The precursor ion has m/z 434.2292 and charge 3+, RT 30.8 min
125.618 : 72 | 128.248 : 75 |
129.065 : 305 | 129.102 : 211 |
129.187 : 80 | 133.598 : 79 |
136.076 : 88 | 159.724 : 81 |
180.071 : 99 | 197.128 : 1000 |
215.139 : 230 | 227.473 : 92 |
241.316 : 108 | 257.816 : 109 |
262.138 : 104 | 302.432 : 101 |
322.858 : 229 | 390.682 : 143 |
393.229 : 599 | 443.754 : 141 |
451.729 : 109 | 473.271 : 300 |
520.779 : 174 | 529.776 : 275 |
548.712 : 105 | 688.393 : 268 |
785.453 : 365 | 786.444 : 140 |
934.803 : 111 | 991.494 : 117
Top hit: EIGDTPSKPTQK
Posterior probability: 0.90
Other contenders: none
Modifications: none | Error: -1.0 ppm | Explained intensity: 43% | Order taken from the database: E1-I2, G3-D4, S7-K8, P9-K12
Ions assigned: 129.102 = y(1)-H2O | 215.139 = a(2) | 393.229 = y(7)++ | 443.754 = y(8)++ | 473.271 = y(4) | 520.779 = y(10)-H2O++ | 529.776 = y(10)++ | 688.393 = y(6) | 785.453 = y(7)

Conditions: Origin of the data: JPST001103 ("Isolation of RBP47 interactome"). Sample: Arabidopsis thaliana. The study asks whether the stress granule protein TSN acts as a scaffold for stress granule composition in Arabidopsis. GFP-RBP47 protein complexes were immunoprecipitated from leaves of wild-type and tsn1 tsn2 double knockout plants under normal (23°C) or heat stress (39°C, 60 min) conditions. Free-GFP plants were the control, with two biological replicates. Sample conditions: material: leaf; extract: anti-GFP immunoprecipitate, on-bead tryptic digest. Digested with trypsin. Note that the instrument was LTQ Orbitrap.